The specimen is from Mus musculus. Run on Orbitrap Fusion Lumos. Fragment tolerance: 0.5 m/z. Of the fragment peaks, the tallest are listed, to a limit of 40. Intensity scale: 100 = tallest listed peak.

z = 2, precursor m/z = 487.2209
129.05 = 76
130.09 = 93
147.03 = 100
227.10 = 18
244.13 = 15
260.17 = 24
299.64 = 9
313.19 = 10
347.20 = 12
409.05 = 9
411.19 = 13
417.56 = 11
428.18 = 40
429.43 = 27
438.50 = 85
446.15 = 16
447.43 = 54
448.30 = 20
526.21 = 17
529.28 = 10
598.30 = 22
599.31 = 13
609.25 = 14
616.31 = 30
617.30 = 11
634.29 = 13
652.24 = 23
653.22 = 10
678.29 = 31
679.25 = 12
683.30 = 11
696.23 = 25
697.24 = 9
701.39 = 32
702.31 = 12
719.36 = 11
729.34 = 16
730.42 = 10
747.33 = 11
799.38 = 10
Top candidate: SRS[Phospho]DTSLK (probable, 95%)
Elemental formula: C35H65N12O18P; Calculated mass: 972.4277 Da; Error: -0.5 ppm; Bonds covered: 6 of 7; Protein match: Fatty acid synthase (Fasn, P19096); Residues: 2199-2206; Organism: Mus musculus; Residues the ladder does not order: S1-R2
Identified fragments: 147.03 = y1 | 260.17 = y2 | 347.20 = y3 | 448.30 = y4 | 244.13 = b2 | 411.19 = b3 | 526.21 = b4 | 129.05 = y1-H2O | 130.09 = y1-NH3 | 227.10 = b2-NH3 | 313.19 = b3-H3PO4 | 428.18 = b4-H3PO4 | 529.28 = b5-H3PO4 | 609.25 = b5-H2O | 616.31 = b6-H3PO4 | 696.23 = b6-H2O | 729.34 = b7-H3PO4 | 438.50 = p-H3PO4++ | 617.30 = b6-H3PO4 isotope